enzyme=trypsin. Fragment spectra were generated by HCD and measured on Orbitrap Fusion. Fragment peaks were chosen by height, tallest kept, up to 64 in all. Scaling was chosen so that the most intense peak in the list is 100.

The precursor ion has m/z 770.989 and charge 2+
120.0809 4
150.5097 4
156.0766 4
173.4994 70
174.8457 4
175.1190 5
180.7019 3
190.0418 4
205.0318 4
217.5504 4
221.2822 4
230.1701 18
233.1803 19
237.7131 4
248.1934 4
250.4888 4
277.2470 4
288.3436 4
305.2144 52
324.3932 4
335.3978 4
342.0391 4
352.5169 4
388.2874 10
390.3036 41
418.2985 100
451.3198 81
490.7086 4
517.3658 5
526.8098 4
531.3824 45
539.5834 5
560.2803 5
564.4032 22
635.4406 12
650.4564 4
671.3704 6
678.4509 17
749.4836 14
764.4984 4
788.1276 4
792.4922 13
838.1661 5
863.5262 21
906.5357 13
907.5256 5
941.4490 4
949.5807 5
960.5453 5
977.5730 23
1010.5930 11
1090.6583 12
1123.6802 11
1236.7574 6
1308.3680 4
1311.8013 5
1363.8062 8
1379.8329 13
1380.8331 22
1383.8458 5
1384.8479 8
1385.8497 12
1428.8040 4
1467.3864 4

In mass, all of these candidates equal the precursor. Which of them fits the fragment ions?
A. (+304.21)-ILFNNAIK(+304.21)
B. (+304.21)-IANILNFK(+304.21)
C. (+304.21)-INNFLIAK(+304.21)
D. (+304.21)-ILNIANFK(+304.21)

A fits best.

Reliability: 0.99
Annotated peaks:
ion	m/z
immonium F	120.0809
tag ion	305.2144
a1	390.3036
b1	418.2985
y1	451.3198
b2	531.3824
y2	564.4032
y3	635.4406
a3	650.4564
b3	678.4509
y4	749.4836
a4	764.4984
b4	792.4922
y5	863.5262
b5	906.5357
a6	949.5807
b6-NH3	960.5453
b6	977.5730
y6	1010.5930
b7	1090.6583
y7	1123.6802